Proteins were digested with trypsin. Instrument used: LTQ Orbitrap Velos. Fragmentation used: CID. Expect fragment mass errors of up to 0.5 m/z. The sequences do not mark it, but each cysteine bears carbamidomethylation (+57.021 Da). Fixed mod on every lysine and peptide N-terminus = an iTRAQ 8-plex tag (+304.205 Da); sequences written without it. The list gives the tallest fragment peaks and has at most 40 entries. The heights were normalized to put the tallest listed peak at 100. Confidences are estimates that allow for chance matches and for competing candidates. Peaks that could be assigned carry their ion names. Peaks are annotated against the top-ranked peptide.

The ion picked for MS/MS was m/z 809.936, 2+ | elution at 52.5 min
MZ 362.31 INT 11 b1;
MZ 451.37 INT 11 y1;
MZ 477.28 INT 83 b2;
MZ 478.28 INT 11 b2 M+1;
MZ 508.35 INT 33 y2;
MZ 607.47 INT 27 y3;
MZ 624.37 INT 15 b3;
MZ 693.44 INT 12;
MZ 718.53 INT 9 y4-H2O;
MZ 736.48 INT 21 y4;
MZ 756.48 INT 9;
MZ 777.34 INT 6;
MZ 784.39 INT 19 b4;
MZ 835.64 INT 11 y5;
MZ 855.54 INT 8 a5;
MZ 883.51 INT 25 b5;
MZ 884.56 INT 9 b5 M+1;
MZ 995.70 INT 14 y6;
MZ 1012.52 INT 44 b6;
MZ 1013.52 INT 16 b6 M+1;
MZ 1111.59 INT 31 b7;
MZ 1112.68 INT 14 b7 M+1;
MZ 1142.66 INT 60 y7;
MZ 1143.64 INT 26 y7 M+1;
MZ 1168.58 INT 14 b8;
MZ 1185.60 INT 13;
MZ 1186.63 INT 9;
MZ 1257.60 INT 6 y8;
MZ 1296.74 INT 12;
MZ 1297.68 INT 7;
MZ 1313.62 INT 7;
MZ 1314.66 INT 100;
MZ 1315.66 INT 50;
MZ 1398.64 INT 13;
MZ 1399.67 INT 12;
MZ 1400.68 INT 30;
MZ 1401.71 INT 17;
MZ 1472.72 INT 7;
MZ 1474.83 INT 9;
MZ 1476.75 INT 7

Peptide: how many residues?
9 residues long.

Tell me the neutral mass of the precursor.
1617.857 Da; that is (m/z − 1.00728) times 2.

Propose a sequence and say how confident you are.
GDFCVEVGK (confidence 99%)

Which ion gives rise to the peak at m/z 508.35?
m/z 508.35 is identified as y2, representing the last 2 residues (GK), charge 1+.

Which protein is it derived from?
Nucleoside diphosphate kinase (Nme3, A6HCY6, Rattus norvegicus), residues 123 to 131.

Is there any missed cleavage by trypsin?
None present.

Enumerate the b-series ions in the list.
b1, b2, b3, b4, b5, b6, b7 and b8.